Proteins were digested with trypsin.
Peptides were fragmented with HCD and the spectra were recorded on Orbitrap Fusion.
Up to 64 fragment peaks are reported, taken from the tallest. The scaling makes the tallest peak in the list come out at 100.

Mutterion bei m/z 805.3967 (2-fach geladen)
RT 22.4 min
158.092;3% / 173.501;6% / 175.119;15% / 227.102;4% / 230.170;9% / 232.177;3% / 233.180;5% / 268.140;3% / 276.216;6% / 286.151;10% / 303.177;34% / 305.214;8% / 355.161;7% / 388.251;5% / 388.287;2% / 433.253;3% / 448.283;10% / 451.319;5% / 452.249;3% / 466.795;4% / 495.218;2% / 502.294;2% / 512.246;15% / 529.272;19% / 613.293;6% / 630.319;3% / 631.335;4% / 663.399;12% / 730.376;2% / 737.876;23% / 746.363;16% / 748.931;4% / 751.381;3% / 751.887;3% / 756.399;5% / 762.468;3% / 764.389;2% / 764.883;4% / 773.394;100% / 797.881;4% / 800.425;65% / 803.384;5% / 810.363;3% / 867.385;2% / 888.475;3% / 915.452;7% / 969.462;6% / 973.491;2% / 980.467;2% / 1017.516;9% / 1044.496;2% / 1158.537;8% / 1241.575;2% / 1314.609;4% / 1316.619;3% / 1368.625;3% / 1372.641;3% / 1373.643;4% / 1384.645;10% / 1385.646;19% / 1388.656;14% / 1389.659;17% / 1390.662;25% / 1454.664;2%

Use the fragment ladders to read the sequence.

Precursor record: m/z 805.3967 | charge 2+ | neutral mass 1608.779 Da.

For the y series, read from the C-terminus and start from water plus a proton (19.018):
y1 175.119: +156.101 = R
y2 303.177: +128.058 = Q
y4 529.272: +226.095 = a gap that may be E + P (this step gives no order)
y5 630.319: +101.047 = T
y7 800.425: +170.106 = a gap that may be A + V, or G + L/I (this step gives no order)
y8 915.452: +115.027 = D
y9 1044.496: +129.044 = E
y10 1158.537: +114.041 = N
From the final y ion to the whole peptide (MH+): 451.25 = M(+15.99) with the terminal +304.21

Here is the b series, read from the N-terminus and starting from a proton (1.007):
b1 452.249: +451.242 = M(+15.99) with the terminal +304.21
b ion 810.363: +358.114 = residues not identified by this step
b ion 867.385: +57.022 = G
b ion 980.467: +113.082 = L/I

From these steps alone: [+304.2071]-M[+15.9949]NEDGLT<226.095>QR. Read L as L or I.

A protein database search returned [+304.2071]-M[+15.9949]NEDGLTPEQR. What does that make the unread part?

- PE: calculated 226.095, observed 226.095
Peptide mass: 1608.774 Da (calculated).

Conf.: 99%
Ion assignments:
| m/z | ion |
|---|---|
| 773.394 | parent-CH4SO++ |
| 800.425 | y(7) |
| 303.177 | y(2) |
| 529.272 | y(4) |
| 746.363 | b(4)-CH4SO |
| 175.119 | y(1) |
| 512.246 | y(4)-NH3 |
| 286.151 | y(2)-NH3 |
| 1017.516 | b(7)-CH4SO |
| 305.214 | cleaved tag |
| 1158.537 | y(10) |
| 915.452 | y(8) |
| 355.161 | internal-PEQ |
| 613.293 | y(5)-NH3 |
| 803.384 | b(5)-CH4SO |
| 631.335 | b(3)-CH4SO |
| 452.249 | b(1) |
| 810.363 | b(4) |
| 630.319 | y(5) |
| 158.092 | y(1)-NH3 |
| 1044.496 | y(9) |
| 502.294 | b(2)-CH4SO |
| 867.385 | b(5) |
| 980.467 | b(6) |